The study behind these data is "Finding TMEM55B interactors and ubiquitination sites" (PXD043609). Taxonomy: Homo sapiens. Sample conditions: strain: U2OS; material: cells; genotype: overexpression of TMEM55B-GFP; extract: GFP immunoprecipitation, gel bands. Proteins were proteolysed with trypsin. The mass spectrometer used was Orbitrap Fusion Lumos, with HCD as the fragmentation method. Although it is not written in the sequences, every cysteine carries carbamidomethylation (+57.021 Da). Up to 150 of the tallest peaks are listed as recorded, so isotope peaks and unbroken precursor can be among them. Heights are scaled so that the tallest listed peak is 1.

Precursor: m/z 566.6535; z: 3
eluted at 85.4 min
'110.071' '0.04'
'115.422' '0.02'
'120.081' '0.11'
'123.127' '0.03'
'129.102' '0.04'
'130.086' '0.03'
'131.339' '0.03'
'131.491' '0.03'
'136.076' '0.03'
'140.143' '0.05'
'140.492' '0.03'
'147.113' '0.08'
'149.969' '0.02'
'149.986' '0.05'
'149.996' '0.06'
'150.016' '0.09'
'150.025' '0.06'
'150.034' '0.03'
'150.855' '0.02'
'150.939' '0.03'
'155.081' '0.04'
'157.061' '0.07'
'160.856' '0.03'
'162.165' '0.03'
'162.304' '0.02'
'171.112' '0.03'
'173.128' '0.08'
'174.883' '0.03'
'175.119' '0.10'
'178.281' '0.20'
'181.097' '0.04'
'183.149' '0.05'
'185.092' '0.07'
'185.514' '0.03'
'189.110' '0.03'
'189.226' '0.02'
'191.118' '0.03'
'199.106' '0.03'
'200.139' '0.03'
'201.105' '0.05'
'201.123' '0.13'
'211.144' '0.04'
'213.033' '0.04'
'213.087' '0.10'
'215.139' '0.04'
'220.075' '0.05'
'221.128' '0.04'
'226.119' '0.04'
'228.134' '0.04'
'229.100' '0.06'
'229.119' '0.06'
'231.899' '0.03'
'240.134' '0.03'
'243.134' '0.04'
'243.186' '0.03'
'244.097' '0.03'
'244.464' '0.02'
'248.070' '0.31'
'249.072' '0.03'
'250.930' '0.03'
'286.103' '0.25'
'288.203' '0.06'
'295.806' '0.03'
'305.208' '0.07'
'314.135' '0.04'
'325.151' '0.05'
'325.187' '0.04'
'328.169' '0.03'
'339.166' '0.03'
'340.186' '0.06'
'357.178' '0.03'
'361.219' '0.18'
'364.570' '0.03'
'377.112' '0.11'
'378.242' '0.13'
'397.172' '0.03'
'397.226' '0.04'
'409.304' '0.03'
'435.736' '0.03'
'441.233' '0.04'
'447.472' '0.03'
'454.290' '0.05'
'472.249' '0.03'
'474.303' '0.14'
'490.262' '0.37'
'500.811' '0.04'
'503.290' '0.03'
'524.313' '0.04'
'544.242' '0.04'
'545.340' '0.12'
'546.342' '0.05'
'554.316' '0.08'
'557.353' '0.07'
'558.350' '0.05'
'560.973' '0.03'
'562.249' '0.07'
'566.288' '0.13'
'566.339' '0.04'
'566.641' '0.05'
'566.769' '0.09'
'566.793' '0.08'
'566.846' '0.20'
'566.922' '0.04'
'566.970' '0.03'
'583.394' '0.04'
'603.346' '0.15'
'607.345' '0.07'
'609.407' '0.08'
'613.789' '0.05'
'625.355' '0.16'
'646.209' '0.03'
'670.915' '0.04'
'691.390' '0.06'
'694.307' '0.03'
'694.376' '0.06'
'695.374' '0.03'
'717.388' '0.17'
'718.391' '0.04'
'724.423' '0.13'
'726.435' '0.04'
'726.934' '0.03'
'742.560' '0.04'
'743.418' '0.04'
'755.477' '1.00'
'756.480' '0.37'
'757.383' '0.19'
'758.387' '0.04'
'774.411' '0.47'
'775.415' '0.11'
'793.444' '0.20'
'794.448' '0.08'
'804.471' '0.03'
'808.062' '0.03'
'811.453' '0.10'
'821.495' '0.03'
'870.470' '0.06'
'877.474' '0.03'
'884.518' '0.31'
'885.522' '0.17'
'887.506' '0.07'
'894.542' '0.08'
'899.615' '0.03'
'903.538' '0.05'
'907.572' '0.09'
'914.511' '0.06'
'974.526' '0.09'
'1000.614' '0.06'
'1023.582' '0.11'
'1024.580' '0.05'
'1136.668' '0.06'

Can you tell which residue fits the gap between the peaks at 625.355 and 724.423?
The spacing of 99.068 matches valine (V), whose residue mass is 99.068.

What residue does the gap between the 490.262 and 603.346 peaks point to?
Here the gap is 113.084, a match for leucine or isoleucine (L/I) with its residue mass of 113.084.

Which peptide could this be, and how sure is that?
TPLELAVSLGNLESVR
Est. probability: 99%
Runners-up: none in contention

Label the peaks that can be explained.
- a2+, 171.11
- y1+, 175.12
- b2-H2O+, 181.10
- b2+, 199.11
- internal-NLE-H2O, 339.17
- internal-PLE, 340.19
- internal-NLE, 357.18
- y3+, 361.22
- y8-NH3++, 435.74
- b4+, 441.23
- y4-H2O+, 472.25
- y4+, 490.26
- b5+, 554.32
- prec-NH3+++, 560.97
- y5+, 603.35
- b6-H2O+, 607.35
- b6+, 625.36
- y6+, 717.39
- y6+ M+1, 718.39
- b7+, 724.42
- y7-NH3+, 757.38
- y7-NH3+ M+1, 758.39
- y7+, 774.41
- y7+ M+1, 775.42
- b8-H2O+, 793.44
- b8-H2O+ M+1, 794.45
- b8+, 811.45
- y8-NH3+, 870.47
- y9+, 974.53

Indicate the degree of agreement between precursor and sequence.
Theory gives m/z 566.6526; the error is then +1.6 ppm.